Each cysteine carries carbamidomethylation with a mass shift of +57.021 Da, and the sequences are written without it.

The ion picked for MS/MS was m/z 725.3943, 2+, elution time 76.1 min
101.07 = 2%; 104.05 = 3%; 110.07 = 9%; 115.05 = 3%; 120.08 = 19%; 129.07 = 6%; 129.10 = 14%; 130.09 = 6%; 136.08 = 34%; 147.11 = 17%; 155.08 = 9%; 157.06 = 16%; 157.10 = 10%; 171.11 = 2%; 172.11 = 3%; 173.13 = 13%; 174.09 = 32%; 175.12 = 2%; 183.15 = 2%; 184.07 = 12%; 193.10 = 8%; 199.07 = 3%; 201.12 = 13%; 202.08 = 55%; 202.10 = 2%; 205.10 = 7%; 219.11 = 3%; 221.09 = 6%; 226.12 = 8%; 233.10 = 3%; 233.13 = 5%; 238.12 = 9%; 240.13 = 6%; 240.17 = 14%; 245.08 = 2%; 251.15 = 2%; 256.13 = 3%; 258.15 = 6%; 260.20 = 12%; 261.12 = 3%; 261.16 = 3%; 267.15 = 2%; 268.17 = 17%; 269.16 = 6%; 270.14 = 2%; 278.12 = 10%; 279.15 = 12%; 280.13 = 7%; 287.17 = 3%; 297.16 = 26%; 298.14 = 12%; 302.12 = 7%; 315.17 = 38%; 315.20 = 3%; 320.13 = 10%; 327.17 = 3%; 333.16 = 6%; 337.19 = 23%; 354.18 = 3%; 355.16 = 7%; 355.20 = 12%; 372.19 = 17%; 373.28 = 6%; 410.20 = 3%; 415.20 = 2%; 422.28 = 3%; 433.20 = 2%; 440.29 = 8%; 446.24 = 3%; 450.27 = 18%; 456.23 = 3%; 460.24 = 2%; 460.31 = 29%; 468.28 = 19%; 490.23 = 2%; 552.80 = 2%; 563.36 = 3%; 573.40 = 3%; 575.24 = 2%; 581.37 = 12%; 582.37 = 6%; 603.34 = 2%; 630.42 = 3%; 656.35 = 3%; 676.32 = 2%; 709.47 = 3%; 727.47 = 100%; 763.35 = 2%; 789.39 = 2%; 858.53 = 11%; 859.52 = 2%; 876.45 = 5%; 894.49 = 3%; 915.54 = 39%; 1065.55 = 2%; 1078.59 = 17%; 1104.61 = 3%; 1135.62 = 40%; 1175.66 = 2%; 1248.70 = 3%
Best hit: NSLGYGMPGISIIK (confidence 0.99)
PTMs: none; Monoisotopic mass: 1448.7697 Da; Bond coverage: 11 of 13; Protein: Uncharacterized protein (DPMN_031592, A0A9D4M2L8); Protein positions: 726-739; Order not shown by the fragments: N1-S2, G6-M7
Annotation:
- immonium M, 104.05
- y1-18, 129.10
- y1-17, 130.09
- immonium Y, 136.08
- y1, 147.11
- internal PG, 155.08
- internal LG, 171.11
- internal SL-28, 173.13
- a2, 174.09
- b2-18, 184.07
- internal GY-28, 193.10
- internal SL, 201.12
- b2, 202.08
- internal GY, 221.09
- internal SLG-18, 240.13
- internal SLG, 258.15
- y2, 260.20
- internal PGI, 268.17
- internal GYG, 278.12
- a3, 287.17
- b3-18, 297.16
- b3-17, 298.14
- b3, 315.17
- b4-18, 354.18
- b4-17, 355.16
- b4, 372.19
- y3, 373.28
- y4, 460.31
- internal PGISI, 468.28
- y5, 573.40
- b6-17, 575.24
- y6, 630.42
- y7-18, 709.47
- y7, 727.47
- y9, 915.54
- y10, 1078.59
- y11, 1135.62
- y12, 1248.70

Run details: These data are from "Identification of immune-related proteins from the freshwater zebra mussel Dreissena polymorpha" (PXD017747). Sample species: Dreissena polymorpha. The peptides come from proteins digested with trypsin. Instrument | Q Exactive HF.